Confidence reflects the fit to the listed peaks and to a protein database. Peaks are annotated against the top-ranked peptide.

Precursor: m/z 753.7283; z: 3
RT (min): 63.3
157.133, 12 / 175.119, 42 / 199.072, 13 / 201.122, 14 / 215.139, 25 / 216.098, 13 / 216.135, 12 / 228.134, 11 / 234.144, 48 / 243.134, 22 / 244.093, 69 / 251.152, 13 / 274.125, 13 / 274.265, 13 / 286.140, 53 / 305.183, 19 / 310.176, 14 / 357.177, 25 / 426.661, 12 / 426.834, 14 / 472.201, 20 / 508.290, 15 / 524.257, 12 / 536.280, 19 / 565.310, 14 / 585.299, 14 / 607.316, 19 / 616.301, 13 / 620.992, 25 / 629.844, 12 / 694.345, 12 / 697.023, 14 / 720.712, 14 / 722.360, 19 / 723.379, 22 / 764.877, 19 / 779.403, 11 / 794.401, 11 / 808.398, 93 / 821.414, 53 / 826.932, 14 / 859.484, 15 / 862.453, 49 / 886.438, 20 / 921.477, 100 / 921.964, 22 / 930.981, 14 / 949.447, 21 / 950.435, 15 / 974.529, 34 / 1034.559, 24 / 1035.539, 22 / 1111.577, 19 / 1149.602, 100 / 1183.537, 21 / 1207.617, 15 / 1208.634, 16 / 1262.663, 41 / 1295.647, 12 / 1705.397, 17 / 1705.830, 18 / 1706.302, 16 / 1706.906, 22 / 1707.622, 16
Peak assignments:
234.144: y2+
305.183: y3+
859.484: y8+
974.529: y9+
1111.577: y10+
826.932: y15++
862.453: y16++
930.981: y17++
697.023: y19+++
286.140: b3+
536.280: b5+
607.316: b6+
921.477: b9+
1035.539: b10+
764.877: b14++
821.414: b15++
216.135: y2-H2O+
201.122: y4-NH3++
1207.617: y11-NH3+
921.964: y17-H2O++
508.290: a5+
357.177: int DQI
Best match: VADLHALNSNLHDQIEALASK
Estimated confidence: firm
Formula: C97H159N29O33
Theoretical neutral mass: 2258.1655 Da
Explained intensity: 40%
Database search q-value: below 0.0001
From protein: Nucleoprotein TPR (Mgtor, A1Z8P9)
Species: Drosophila melanogaster
Order taken from the database: V1-A2, L7-S9, E16-L18, S20-K21

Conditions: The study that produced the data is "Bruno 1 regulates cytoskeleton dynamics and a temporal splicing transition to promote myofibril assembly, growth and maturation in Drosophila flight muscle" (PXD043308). Organism: Drosophila melanogaster. The sample: material: flight muscle. Proteins were digested with trypsin. The instrument was Q Exactive HF, and the fragmentation method was HCD.